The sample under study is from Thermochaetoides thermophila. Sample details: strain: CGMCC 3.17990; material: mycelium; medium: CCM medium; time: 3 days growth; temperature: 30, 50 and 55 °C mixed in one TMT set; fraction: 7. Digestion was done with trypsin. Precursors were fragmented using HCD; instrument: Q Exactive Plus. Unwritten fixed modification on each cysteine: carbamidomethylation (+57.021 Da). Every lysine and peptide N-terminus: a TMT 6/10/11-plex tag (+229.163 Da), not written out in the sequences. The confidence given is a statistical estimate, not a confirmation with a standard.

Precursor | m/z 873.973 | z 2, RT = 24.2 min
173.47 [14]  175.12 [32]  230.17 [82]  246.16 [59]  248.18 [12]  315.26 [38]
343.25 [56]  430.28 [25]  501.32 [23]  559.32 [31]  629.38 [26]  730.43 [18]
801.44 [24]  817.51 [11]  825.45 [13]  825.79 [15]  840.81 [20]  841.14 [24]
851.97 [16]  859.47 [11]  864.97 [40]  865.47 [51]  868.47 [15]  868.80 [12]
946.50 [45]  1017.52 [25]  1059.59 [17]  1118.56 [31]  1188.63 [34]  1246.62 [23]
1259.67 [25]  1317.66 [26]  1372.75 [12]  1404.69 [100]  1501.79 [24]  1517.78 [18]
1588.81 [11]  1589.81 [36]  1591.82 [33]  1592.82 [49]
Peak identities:
175.12,y(1) +R
246.16,y(2) +A
559.32,y(5) +ALE
801.44,y(7) +LE
1017.52,y(9) +SE
1118.56,y(10) +T
1246.62,y(11) +Q
1317.66,y(12) +A
1404.69,y(13) +S
343.25,b(1) +I
430.28,b(2) +S
501.32,b(3) +A
629.38,b(4) +Q
730.43,b(5) +T
946.50,b(7) +SE
1059.59,b(8) +L
1188.63,b(9) +E
1259.67,b(10) +A
1372.75,b(11) +L
1501.79,b(12) +E
315.26,a(1)
864.97,parent-H2O^2+
865.47,parent-NH3^2+
230.17,tag ion
Candidates:
* ISAQTSELEALEAR (99%)
Mods: only the fixed ones | Elemental formula: C71[13C]4H128N19[15N]O27 | Explained intensity: 74% | Bonds covered: 12 of 13 | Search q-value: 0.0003 | Protein: Uncharacterized protein (CTHT_0015210, G0S1X7) | Organism: Chaetomium thermophilum